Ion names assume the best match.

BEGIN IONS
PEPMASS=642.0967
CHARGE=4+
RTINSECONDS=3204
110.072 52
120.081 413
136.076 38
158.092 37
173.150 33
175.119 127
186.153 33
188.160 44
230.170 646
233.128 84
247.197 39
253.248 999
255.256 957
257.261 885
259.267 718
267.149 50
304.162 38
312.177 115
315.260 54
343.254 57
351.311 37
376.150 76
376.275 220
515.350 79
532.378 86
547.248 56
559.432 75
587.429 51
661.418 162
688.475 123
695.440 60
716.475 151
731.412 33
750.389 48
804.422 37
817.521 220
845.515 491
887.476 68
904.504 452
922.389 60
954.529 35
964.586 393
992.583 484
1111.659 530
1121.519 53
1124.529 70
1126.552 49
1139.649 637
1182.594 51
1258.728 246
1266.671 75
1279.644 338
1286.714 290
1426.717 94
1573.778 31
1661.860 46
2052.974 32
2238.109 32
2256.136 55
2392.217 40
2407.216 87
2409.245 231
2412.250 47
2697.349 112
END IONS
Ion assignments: 376.28 -> y1 | 532.38 -> y2 | 661.42 -> y3 | 904.50 -> y5 | 1182.59 -> y7 | 1279.64 -> y8 | 1426.72 -> y9 | 1573.78 -> y10 | 587.43 -> b1 | 716.48 -> b2 | 845.52 -> b3 | 992.58 -> b4 | 1139.65 -> b5 | 1286.71 -> b6 | 1661.86 -> b9 | 515.35 -> y2-NH3 | 887.48 -> y5-NH3 | 559.43 -> a1 | 688.48 -> a2 | 817.52 -> a3 | 964.59 -> a4 | 1111.66 -> a5 | 1258.73 -> a6 | 376.15 -> PYD internal | 120.08 -> imm F | 136.08 -> imm Y | 230.17 -> tag ion
First choice: (+229.16)-K(+229.16)EEFFFPYDNEERK(+229.16) [confident, 99%]
Formula: C111[13C]12H180N23[15N]3O33
Calculated mass: 2564.3520 Da
Error: +2.2 ppm
Bond coverage: 11 of 13
Protein: p54 protein (p54, O49927)
Location: 462-475
Species: Pisum sativum
Neutral mass: 2564.358 Da

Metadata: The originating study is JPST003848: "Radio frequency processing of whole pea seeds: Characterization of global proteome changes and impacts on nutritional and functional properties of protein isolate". In terms of species, the sample is from Lathyrus oleraceus subsp. oleraceus. The sample: material: seed protein isolate. For digestion, trypsin was used. These spectra were measured on Q Exactive.